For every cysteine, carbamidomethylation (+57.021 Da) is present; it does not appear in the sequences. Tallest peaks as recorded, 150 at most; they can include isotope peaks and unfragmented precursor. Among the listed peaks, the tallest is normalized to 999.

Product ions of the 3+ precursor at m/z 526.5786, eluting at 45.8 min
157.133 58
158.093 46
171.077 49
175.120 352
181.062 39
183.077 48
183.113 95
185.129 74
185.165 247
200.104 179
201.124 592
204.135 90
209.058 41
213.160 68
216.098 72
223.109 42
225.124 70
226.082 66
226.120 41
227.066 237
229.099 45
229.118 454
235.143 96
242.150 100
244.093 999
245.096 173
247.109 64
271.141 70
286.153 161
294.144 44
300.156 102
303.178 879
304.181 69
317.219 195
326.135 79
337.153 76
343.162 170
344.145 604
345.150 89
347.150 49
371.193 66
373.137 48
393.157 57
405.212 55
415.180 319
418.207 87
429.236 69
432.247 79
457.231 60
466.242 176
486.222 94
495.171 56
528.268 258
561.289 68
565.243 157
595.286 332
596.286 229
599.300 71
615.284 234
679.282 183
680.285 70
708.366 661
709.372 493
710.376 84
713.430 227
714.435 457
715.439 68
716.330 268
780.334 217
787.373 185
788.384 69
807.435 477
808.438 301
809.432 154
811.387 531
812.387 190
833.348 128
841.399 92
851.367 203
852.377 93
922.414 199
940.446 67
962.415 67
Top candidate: LDDIAAQATNM[Oxidation]DQR (very strong, 99%)
Modified residues: oxidation on M11
Share of listed intensity explained: 39%
Bonds covered: 12 of 13
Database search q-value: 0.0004
Protein: Mitochondrial chaperonin (HSP60, B5YLQ5)
Order not fixed by the main ion series: L1-D2
Fragment annotation: y1-NH3 = 158.093, y1 = 175.120, a2 = 201.124, b2 = 229.118, internal-AAQ = 271.141, y2-NH3 = 286.153, internal-DIA = 300.156, y2 = 303.178, y2 M+1 = 304.181, b3-H2O = 326.135, b3 = 344.145, b3 M+1 = 345.150, internal-DIAA = 371.193, y3 = 418.207, a4 = 429.236, b4 = 457.231, b5 = 528.268, y4 = 565.243, b6 = 599.300, y5-CH4SO = 615.284, y5 = 679.282, y5 M+1 = 680.285, y6-CH4SO = 716.330, y6 = 780.334, y7-CH4SO = 787.373, y7-H2O = 833.348, y7 = 851.367, y7 M+1 = 852.377, y8-NH3 = 962.415

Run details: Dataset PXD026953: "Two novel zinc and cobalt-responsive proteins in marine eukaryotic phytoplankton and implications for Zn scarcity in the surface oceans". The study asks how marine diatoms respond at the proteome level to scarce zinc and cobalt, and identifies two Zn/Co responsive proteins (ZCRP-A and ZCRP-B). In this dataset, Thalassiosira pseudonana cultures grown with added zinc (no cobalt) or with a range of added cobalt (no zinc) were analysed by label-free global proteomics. Experimental condition: organism: Thalassiosira pseudonana; strain: CCMP1335; material: whole cells; treatment: cobalt added (no zinc); time: log phase; medium: EDTA-buffered trace metal seawater medium. Proteins were proteolysed with trypsin. Measurements were performed with Q Exactive as the instrument.